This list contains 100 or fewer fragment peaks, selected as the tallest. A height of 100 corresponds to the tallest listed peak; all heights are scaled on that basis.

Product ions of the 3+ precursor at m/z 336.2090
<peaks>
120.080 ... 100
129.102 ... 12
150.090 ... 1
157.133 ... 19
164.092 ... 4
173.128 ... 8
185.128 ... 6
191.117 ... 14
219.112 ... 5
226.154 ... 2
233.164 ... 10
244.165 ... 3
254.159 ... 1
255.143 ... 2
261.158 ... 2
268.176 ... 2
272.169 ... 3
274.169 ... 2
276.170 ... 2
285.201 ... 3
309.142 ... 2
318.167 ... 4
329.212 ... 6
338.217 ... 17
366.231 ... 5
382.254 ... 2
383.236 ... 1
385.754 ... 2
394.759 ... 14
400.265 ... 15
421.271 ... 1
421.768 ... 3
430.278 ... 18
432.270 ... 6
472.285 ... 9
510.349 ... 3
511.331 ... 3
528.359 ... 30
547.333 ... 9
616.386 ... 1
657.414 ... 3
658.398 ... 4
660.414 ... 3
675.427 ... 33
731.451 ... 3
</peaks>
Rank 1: FALFKRPK
Probability: 0.99
Mods: none
Theoretical neutral mass: 1005.6124 Da
Precursor mass error: -7.1 ppm
Matched intensity: 82%
Stretches of unproven order: P7-K8
Peak identities: y2 244.165; y3 400.265; y4 528.359; y5 675.427; y5++ 338.217; y6++ 394.759; y7++ 430.278; b2 219.112; y1-H2O 129.102; y2-H2O 226.154; y3-H2O 382.254; y3-NH3 383.236; y4-H2O 510.349; y4-NH3 511.331; y5-NH3 658.398; y7-NH3++ 421.768; a2 191.117; AL-CO internal 157.133; AL internal 185.128; LF-CO internal 233.164; RP internal 254.159; LF internal 261.158; FK internal 276.170; KR internal 285.201; FKR internal 432.270; Imm-F 120.080

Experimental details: Organism of origin: Homo sapiens. Proteolytic enzyme: trypsin. Ions fragmented via HCD.